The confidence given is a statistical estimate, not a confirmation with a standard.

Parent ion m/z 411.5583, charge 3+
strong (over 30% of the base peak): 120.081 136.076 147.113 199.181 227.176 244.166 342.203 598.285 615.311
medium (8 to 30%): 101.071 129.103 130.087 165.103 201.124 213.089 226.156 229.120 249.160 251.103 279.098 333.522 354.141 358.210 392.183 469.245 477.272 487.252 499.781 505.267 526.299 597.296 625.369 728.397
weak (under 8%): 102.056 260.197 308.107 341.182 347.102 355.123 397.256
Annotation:
* 101.071 = imm. Q
* 102.056 = imm. E
* 129.103 = y1-H2O
* 130.087 = y1-NH3
* 136.076 = imm. Y
* 147.113 = y1
* 199.181 = a2
* 201.124 = int LD-CO
* 226.156 = y2-H2O
* 227.176 = b2
* 229.120 = int LD
* 244.166 = y2
* 251.103 = int DY-CO
* 279.098 = int DY
* 341.182 = y3-NH3
* 342.203 = b3
* 358.210 = y3
* 392.183 = int LDY
* 469.245 = y4-H2O
* 477.272 = a4
* 487.252 = y4
* 505.267 = b4
* 597.296 = y5-H2O
* 598.285 = y5-NH3
* 615.311 = y5
* 728.397 = y6
Top candidate: LLDYLQENPK
ID confidence: 0.99
Modifications: none
Mass error: +6.7 ppm
Backbone bonds with an ion: 8 of 9
Organism: Homo sapiens
Neutral mass: 1231.653 Da

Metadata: Sample origin: Homo sapiens. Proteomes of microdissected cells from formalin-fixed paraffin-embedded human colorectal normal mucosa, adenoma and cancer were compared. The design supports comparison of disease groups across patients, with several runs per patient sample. The sample: material: colorectal tissue, microdissected cells (FFPE); clinical group: adenoma. Proteins were cut into peptides with trypsin. The spectra were recorded with HCD fragmentation.